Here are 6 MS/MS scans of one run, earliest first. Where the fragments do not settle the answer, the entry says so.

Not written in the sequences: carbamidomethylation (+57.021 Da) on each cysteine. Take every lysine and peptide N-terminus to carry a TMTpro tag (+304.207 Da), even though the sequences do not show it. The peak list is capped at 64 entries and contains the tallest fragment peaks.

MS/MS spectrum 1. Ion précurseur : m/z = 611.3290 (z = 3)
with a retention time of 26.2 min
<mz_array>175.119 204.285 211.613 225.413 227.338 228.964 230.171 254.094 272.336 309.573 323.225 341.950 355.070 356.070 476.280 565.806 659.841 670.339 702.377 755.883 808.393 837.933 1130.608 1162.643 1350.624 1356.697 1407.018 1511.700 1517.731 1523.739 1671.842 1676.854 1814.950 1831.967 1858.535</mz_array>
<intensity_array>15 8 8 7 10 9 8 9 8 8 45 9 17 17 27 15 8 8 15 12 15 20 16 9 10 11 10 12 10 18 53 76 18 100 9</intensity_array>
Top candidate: not identified

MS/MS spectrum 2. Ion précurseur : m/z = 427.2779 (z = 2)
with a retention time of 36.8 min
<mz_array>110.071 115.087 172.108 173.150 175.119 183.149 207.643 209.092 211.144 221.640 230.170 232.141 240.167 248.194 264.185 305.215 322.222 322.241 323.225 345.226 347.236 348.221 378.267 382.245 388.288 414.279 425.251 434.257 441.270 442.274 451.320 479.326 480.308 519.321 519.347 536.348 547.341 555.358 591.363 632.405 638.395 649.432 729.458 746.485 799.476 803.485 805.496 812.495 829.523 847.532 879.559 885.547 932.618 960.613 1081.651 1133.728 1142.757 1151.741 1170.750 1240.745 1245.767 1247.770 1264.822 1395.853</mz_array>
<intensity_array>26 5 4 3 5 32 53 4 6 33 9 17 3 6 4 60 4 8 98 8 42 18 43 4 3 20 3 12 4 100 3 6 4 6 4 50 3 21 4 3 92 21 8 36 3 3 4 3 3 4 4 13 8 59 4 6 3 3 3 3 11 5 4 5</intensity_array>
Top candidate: no reliable match

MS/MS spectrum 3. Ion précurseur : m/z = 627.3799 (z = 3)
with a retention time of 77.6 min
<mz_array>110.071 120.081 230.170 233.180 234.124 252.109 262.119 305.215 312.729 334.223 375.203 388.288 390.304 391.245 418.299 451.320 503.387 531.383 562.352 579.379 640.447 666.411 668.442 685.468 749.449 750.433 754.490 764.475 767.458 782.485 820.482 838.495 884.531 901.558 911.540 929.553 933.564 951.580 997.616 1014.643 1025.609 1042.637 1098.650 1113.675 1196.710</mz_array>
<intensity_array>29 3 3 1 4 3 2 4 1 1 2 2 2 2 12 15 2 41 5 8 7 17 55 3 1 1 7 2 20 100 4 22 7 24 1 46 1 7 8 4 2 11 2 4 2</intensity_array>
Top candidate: LLHNFLATSQK
ID confidence: secure, 99%
Peaks accounted for:
b(4)+	782.485
b(3)+	668.442
b(5)+	929.553
b(2)+	531.383
imm H	110.071
a(5)+	901.558
y(5)+	838.495
y(4)+	767.458
y(3)+	666.411
y(1)+	451.320
b(1)+	418.299
b(6)+	1042.637
y(2)+	579.379
a(3)+	640.447
a(4)+	754.490
y(6)+	951.580
y(2)-NH3+	562.352
a(6)+	1014.643
b(7)+	1113.675
tag ion	305.215
internal NF-CO	234.124
y(5)-H2O+	820.482
imm F	120.081
internal HN	252.109
a(1)+	390.304
internal NF	262.119
b(8)-H2O+	1196.710
y(7)+	1098.650
internal NFL	375.203
b(4)-H2O+	764.475
b(6)-NH3+	1025.609
a(2)+	503.387
b(5)-H2O+	911.540
y(6)-H2O+	933.564
y(4)-NH3+	750.433
y(4)-H2O+	749.449

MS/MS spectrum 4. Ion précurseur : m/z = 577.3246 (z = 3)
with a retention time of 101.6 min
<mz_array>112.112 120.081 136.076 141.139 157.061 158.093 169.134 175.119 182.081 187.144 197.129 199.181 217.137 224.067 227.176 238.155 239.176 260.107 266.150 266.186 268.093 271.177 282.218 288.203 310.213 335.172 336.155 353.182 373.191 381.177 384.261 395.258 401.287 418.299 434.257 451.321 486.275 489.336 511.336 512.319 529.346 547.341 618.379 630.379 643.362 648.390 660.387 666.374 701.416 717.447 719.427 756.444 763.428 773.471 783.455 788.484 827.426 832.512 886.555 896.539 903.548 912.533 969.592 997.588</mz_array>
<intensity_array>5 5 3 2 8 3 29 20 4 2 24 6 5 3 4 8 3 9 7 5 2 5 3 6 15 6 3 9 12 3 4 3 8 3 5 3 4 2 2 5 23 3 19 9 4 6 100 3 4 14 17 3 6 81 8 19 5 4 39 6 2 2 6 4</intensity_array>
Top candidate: unassigned

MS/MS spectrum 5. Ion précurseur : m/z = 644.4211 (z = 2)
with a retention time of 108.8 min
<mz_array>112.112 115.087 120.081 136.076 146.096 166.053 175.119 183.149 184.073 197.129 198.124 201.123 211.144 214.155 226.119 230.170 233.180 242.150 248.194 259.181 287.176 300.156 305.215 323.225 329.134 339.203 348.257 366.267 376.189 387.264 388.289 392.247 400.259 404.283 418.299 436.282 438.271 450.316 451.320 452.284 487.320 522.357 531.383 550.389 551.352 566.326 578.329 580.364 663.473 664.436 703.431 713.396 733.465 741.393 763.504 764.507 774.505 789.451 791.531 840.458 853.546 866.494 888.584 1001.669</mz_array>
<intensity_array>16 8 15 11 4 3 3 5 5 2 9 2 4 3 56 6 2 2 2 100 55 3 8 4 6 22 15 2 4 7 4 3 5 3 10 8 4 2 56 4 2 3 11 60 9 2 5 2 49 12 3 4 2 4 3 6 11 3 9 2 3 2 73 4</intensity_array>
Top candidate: no peptide assigned

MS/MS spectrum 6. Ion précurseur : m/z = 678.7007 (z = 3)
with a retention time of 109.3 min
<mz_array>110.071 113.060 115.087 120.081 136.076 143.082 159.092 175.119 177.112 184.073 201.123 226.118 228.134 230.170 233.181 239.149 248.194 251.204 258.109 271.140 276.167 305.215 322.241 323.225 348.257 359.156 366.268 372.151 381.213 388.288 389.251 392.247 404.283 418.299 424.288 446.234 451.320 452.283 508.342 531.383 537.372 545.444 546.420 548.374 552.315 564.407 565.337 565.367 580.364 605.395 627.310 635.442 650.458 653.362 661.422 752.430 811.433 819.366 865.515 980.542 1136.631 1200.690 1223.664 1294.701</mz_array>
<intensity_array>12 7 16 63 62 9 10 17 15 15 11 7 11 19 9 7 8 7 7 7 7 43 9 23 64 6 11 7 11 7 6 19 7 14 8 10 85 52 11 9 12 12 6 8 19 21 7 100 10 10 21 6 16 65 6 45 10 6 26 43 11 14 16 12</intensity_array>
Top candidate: unidentified

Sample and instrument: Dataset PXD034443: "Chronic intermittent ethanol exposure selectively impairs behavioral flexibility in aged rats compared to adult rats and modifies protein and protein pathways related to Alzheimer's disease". The sample material stems from Rattus norvegicus. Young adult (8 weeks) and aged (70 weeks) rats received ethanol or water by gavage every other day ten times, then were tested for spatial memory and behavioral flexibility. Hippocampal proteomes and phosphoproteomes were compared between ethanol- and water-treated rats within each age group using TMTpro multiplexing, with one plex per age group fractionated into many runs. Sample conditions: material: hippocampus; time: young adult (8 weeks old at start); tmt mix: ethanol gavage and water gavage rats; fraction: 3. The proteins were cleaved with trypsin. Tandem mass spectra were obtained on Q Exactive HF.